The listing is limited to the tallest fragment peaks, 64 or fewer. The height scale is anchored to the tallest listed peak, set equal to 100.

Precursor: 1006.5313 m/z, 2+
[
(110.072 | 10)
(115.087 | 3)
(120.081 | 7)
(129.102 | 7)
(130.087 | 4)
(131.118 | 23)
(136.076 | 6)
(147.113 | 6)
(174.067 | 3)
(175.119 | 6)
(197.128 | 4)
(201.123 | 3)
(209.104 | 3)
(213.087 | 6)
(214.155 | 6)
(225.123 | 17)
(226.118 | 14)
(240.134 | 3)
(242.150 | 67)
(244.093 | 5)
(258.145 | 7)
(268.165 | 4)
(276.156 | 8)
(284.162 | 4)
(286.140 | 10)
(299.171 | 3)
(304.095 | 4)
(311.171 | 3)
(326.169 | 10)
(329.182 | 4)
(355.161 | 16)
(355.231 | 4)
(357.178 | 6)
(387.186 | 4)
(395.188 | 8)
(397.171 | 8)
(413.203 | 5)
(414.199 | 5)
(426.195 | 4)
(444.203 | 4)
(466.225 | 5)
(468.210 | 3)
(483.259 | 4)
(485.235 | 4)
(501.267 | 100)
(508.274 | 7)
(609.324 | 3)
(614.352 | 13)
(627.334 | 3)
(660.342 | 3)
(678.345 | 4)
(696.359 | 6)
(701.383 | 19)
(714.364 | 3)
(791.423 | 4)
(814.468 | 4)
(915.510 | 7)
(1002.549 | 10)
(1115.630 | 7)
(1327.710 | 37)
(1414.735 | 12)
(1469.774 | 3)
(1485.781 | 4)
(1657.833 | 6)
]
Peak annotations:
  147.113 y1 +K
  276.156 y2 +E
  501.267 y4 +PQ
  614.352 y5 +L
  701.383 y6 +S
  814.468 y7 +L
  915.510 y8 +T
  1002.549 y9 +S
  1115.630 y10 +L
  1327.710 y12 +PD
  1414.735 y13 +S
  1485.781 y14 +A
  1657.833 y16 +GD
  242.150 b2 +LQ
  355.231 b3 +L
  129.102 y1-H2O
  130.087 y1-NH3
  258.145 y2-H2O
  387.186 y3-NH3
  483.259 y4-H2O
  225.123 b2-NH3
  214.155 a2
  201.123 internal-LS
  213.087 internal-PD
  226.118 internal-PQ
  244.093 internal-GDA
  286.140 internal-LGD
  299.171 internal-QLG
  326.169 internal-PDL
  355.161 internal-PQE
  357.178 internal-LGDA
  413.203 internal-SPDL
  414.199 internal-QLGD
  627.334 internal-PDLSTL
Likeliest peptide: LQLGDASPDLSTLSLPQEK (confidence 0.99)
Modifications: none
Chemical formula: C87H146N22O32
Calculated monoisotopic mass: 2011.0474 Da
Error: +0.3 ppm
Matched intensity: 73%
Backbone bonds with an ion: 14 of 18
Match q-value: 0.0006
Neutral mass: 2011.048 Da
Order not shown by the fragments: L1-Q2, G4-D5, P8-D9, P16-Q17

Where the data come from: The study covers Spodoptera frugiperda and Trichoplusia ni. The sample: strain: Sf21; material: cells; extract: tryptic peptides, high pH reversed-phase prefractionated; method: MaxQuant Andromeda peak list, HCD FTMS. Cleaved with trypsin. Where isotope peaks gave a fragment's charge, it was converted to its singly charged m/z.